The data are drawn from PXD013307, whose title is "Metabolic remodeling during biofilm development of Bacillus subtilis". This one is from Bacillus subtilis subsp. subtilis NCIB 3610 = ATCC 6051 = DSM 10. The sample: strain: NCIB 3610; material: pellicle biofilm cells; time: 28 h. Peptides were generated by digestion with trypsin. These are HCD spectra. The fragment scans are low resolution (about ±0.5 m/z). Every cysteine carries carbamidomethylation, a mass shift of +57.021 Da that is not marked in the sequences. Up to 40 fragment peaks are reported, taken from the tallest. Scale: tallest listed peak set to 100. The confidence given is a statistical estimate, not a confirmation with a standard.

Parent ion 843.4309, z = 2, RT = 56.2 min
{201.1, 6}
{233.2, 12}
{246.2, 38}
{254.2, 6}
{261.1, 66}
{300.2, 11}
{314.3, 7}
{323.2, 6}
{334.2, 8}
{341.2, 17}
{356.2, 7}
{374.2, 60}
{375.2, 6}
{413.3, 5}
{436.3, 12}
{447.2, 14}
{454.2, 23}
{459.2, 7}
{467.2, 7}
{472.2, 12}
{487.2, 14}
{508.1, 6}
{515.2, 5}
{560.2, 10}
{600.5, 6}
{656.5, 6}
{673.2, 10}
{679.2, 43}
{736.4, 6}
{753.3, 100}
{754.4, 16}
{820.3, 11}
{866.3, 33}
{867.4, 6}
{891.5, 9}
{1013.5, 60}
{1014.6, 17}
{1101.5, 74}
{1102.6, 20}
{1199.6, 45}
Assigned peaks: 246.2 is y2 +AR, 656.5 is y6, 753.3 is y7 +P, 866.3 is y8 +I, 1013.5 is y9 +F, 1199.6 is y10 +W, 600.5 is y10^2, 261.1 is b2 +ME, 374.2 is b3 +I, 487.2 is b4 +L, 673.2 is b5 +W, 820.3 is b6 +F, 736.4 is y7-NH3, 356.2 is b3-H2O, 233.2 is a2, 459.2 is a4, 375.2 is b3+i, 754.4 is y7+i, 867.4 is y8+i, 1014.6 is y9+i
Proposed sequence: MEILWFIPTHGDAR
Chance of being right: 0.99
Precursor error: +4.6 ppm
Matched intensity: 64%
Cleavages seen: 8 of 13
Order taken from the database: M1-E2, T9-D12, A13-R14